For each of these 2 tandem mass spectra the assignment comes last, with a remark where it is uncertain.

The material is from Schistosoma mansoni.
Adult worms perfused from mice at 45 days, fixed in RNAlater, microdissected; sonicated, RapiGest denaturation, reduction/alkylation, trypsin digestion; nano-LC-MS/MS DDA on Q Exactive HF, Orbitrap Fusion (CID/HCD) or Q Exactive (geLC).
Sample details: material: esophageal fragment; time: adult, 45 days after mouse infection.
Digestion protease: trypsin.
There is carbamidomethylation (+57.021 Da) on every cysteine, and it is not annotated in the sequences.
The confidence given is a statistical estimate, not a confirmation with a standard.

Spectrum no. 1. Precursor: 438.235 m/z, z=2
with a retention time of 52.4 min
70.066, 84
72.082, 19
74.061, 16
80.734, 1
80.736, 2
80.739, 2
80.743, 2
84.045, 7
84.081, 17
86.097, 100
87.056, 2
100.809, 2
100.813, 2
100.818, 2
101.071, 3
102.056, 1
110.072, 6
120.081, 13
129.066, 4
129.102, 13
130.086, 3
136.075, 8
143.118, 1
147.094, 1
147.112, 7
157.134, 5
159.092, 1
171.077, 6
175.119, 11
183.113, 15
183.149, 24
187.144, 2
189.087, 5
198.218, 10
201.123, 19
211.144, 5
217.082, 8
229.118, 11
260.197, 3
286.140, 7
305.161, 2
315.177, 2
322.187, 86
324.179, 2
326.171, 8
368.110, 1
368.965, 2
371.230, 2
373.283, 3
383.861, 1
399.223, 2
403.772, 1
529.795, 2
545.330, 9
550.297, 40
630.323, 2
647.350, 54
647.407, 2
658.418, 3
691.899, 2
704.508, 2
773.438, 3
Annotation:
| m/z | ion |
|---|---|
| 175.12 | y(1) |
| 322.19 | y(2) |
| 550.30 | y(4) |
| 647.35 | y(5) |
| 324.18 | y(5)^2 |
| 229.12 | b(2) |
| 326.17 | b(3) |
| 305.16 | y(2)-NH3 |
| 630.32 | y(5)-NH3 |
| 315.18 | y(5)-H2O^2 |
| 201.12 | a(2) |
| 183.15 | int PL-CO |
| 211.14 | int PL |
| 70.07 | immonium P |
| 86.10 | immonium L/I |
| 120.08 | immonium F |
Plausible peptides:
1) LDPLDFR, moderate
Observed mass: 874.455 Da

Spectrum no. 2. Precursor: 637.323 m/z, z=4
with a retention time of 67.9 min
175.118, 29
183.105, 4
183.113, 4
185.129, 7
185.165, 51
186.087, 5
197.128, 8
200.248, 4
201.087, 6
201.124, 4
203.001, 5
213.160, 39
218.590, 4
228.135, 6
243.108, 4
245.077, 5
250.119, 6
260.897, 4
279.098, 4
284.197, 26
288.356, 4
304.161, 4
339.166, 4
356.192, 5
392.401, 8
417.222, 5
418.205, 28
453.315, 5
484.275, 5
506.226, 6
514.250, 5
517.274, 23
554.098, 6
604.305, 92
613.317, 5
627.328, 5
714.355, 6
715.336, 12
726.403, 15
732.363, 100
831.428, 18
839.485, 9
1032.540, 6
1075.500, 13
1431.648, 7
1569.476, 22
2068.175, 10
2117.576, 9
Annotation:
| m/z | ion |
|---|---|
| 175.12 | y(1) |
| 304.16 | y(2) |
| 418.21 | y(3) |
| 517.27 | y(4) |
| 604.31 | y(5) |
| 732.36 | y(6) |
| 831.43 | y(7) |
| 1075.50 | y(9) |
| 213.16 | b(2) |
| 284.20 | b(3) |
| 726.40 | b(7) |
| 839.49 | b(8) |
| 714.36 | y(6)-H2O |
| 715.34 | y(6)-NH3 |
| 185.17 | a(2) |
| 185.13 | int AI |
| 201.09 | int AE |
| 228.14 | int LN |
| 243.11 | int NQ |
| 245.08 | int DE |
| 279.10 | int YD |
| 356.19 | int LNQ |
| 506.23 | int LNYD |
Plausible peptides:
1) IVAIAEELNQLNYDEVQSVNER, very strong
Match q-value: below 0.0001
Observed mass: 2545.263 Da